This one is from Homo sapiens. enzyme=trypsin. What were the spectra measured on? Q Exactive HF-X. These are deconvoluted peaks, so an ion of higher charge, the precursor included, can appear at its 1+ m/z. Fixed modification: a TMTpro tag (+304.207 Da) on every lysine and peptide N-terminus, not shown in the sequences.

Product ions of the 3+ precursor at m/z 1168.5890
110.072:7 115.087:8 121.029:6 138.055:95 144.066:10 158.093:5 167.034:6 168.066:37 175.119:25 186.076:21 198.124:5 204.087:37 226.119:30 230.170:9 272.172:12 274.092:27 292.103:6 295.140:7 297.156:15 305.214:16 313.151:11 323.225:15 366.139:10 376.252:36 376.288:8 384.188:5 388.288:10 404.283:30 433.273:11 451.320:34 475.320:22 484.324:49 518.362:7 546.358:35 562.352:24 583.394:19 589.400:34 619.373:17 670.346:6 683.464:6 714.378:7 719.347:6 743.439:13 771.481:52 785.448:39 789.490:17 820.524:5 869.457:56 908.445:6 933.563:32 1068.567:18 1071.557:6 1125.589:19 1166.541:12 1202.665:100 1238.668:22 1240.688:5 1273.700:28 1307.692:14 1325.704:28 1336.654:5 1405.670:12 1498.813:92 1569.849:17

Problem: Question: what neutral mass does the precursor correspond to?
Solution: 3502.745 Da; that is (m/z − 1.00728) times 3.

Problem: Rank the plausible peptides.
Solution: VASGPS[+79.9663]PGEGISPQSAQAPQAPGDNHVVPVLR
Assignment confidence: 99%

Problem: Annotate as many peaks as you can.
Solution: 110.072 (Imm-H); 158.093 (y1-NH3+); 175.119 (y1+); 198.124 (PQ-CO internal); 226.119 (PQ internal); 295.140 (SPQ-H2O internal); 297.156 (QAP internal); 305.214 (tag ion); 313.151 (SPQ internal); 376.288 (a1+); 384.188 (PQSA internal); 404.283 (b1+); 475.320 (b2+); 484.324 (y4+); 562.352 (b3+); 583.394 (y5+); 619.373 (b4+); 785.448 (b6-H3PO4+); 933.563 (y8+); 1068.567 (b9-H3PO4+); 1125.589 (b10-H3PO4+); 1166.541 (b9+); 1202.665 (y11+); 1238.668 (b11-H3PO4+); 1273.700 (y12+); 1325.704 (b12-H3PO4+); 1336.654 (b11+); 1405.670 (b12-H2O+); 1498.813 (y14+); 1569.849 (y15+)

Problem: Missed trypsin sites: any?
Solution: Zero missed sites.

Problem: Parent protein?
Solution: Major vault protein (MVP, Q14764), residues 862 to 893.

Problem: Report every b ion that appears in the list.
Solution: b1, b2, b3, b4, b9 and b11.